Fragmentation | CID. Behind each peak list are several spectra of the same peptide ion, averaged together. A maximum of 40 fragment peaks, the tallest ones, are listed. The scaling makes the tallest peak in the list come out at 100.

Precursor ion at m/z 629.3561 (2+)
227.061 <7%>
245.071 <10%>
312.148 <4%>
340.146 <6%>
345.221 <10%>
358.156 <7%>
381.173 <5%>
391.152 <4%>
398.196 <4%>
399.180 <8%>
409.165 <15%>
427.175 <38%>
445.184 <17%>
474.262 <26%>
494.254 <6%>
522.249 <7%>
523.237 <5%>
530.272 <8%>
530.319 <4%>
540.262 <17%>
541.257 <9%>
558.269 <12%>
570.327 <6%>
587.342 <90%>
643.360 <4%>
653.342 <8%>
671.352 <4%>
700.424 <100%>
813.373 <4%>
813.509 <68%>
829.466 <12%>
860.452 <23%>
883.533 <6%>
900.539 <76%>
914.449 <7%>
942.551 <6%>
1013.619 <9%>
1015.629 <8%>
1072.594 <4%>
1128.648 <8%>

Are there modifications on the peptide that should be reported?
No, none to report.

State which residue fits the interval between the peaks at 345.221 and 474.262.
The difference is 129.041, which corresponds to glutamate (E), residue mass 129.043.

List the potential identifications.
EDLSLILEGLR
Certainty: 0.99
Runners-up: n/a

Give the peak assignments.
y3 345.221
y4 474.262
y5 587.342
y6 700.424
y7 813.509
y8 900.539
y9 1013.619
y10 1128.648
b2 245.071
b3 358.156
b4 445.184
b5 558.269
b6 671.352
b2-18 227.061
b3-18 340.146
b4-18 427.175
b5-18 540.262
b6-18 653.342
a5 530.272
a6 643.360
b5-18+i 541.257

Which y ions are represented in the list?
y3, y4, y5, y6, y7, y8, y9 and y10.